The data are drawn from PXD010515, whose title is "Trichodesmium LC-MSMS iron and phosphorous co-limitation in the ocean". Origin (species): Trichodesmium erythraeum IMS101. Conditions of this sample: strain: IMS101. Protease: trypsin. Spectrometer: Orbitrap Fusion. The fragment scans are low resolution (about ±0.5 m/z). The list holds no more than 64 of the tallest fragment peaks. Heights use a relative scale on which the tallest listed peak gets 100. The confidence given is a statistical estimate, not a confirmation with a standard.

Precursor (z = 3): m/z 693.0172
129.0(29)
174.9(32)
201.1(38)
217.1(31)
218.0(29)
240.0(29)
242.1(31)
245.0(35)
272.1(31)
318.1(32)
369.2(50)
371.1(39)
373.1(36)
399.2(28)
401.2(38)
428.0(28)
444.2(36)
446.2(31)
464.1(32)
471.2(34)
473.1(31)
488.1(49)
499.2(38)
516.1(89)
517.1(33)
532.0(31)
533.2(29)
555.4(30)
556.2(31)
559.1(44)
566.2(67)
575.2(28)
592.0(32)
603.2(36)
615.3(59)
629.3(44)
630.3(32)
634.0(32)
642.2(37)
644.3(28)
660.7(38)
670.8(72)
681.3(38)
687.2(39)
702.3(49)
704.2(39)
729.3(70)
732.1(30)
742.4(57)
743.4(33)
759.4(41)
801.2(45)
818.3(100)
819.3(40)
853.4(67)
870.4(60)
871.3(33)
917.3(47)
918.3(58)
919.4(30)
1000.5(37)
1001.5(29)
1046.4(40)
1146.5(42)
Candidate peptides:
#1 FGLVADVSEIEVNEEDIAK (near certain, 99%)
Mods: none | Theoretical neutral mass: 2076.0263 Da | Precursor error: +1.7 ppm | Intensity explained: 28% | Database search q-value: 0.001 | Taxon: Trichodesmium erythraeum | Neutral mass: 2076.030 Da | Residues the ladder does not order: F1-L3, V4-D6, S8-E9, D16-I17, A18-K19
Peaks accounted for:
129.0: y1-H2O
218.0: y2
318.1: b3
399.2: b4-H2O
428.0: y4-H2O
446.2: y4
516.1: b10++
575.2: y5
603.2: b6
702.3: b7
704.2: y6
818.3: y7
819.3: y7 13C
917.3: y8
918.3: b9
919.4: b9 13C
1046.4: y9